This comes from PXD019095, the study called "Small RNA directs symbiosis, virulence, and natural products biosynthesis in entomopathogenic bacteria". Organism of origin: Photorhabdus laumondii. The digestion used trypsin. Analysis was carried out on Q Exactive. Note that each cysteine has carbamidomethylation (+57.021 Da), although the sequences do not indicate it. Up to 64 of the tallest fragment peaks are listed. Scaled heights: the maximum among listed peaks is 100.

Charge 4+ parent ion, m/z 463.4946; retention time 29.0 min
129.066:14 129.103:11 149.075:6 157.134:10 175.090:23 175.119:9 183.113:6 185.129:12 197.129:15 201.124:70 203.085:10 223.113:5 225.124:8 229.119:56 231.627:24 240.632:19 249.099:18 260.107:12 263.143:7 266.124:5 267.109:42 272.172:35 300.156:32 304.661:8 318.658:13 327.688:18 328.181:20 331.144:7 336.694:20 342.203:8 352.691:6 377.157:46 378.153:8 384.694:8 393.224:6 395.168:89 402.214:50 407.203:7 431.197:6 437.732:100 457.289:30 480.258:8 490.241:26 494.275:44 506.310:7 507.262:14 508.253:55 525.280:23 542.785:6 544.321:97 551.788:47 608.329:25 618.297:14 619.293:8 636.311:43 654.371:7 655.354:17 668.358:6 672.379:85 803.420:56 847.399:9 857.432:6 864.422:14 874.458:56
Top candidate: EHQIQLDIAMQSGKPR
Estimated confidence: 99%
Formula: C78H131N25O25S | Explained intensity: 88% | Backbone bonds with an ion: 13 of 15 | Taxon: Photorhabdus laumondii | Observed mass: 1849.949 Da
Ion assignments: 157.134 (internal IA-CO) | 175.090 (internal AM-CO) | 175.119 (y1) | 185.129 (internal IA) | 201.124 (internal LD-CO) | 203.085 (internal AM) | 229.119 (internal LD) | 249.099 (b2-H2O) | 260.107 (internal MQ) | 266.124 (internal HQ) | 267.109 (b2) | 272.172 (y2) | 300.156 (internal DIA) | 318.658 (b5++) | 327.688 (y6-H2O++) | 328.181 (y6-NH3++) | 331.144 (internal AMQ) | 336.694 (y6++) | 342.203 (internal LDI) | 377.157 (b3-H2O) | 378.153 (b3-H2O isotope) | 395.168 (b3) | 402.214 (y7++) | 431.197 (internal DIAM) | 437.732 (y8++) | 457.289 (y4) | 480.258 (a4) | 490.241 (b4-H2O) | 494.275 (y9++) | 507.262 (internal HQIQ) | 508.253 (b4) | 542.785 (y10-H2O++) | 544.321 (y5) | 551.788 (y10++) | 608.329 (y11++) | 618.297 (b5-H2O) | 619.293 (b5-H2O isotope) | 636.311 (b5) | 654.371 (y6-H2O) | 655.354 (y6-NH3) | 672.379 (y6) | 803.420 (y7) | 847.399 (b7-NH3) | 857.432 (y8-NH3) | 864.422 (b7) | 874.458 (y8)